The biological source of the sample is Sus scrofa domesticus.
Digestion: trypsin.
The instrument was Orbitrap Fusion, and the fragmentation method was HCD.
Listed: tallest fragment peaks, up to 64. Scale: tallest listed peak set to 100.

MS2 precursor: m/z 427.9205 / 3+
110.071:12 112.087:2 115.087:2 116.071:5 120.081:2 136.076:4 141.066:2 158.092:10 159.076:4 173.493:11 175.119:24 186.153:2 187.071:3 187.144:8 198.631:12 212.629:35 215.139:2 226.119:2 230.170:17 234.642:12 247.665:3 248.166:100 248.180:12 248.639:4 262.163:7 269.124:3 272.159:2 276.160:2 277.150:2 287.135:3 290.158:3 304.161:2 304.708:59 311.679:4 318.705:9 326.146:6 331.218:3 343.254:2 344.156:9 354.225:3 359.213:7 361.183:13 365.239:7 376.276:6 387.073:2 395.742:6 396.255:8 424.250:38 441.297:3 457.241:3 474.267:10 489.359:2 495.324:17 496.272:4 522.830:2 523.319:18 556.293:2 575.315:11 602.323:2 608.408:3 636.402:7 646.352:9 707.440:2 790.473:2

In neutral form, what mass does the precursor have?
1280.740 Da, where the mass equals 3 times (m/z − 1.00728).

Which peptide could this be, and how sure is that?
(+229.16)-H(+57.02)VLATLGER
Confidence: 90%

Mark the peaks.
Imm-H at 110.07, Imm-R-NH3 at 112.09, y1-NH3 at 158.09, internal GE-CO at 159.08, y1 at 175.12, internal GE at 187.07, internal TL-CO at 187.14, b1++ at 212.63, internal TL at 215.14, tag ion at 230.17, b2++ at 262.16, internal TLG at 272.16, y2-NH3 at 287.14, y2 at 304.16, b3++ at 318.71, y3-NH3 at 344.16, b4++ at 354.23, y3 at 361.18, b5-H2O++ at 395.74, a1 at 396.26, b1 at 424.25, y4-NH3 at 457.24, y4 at 474.27, a2 at 495.32, b2 at 523.32, y5 at 575.32, a3 at 608.41, b3 at 636.40, y6 at 646.35, b4 at 707.44, b5-H2O at 790.47

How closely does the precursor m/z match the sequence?
Taking 427.9207 as the calculated m/z, the error equals -0.5 ppm.

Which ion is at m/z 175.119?
The m/z 175.119 peak is y1, meaning the last residue (R), charge 1+.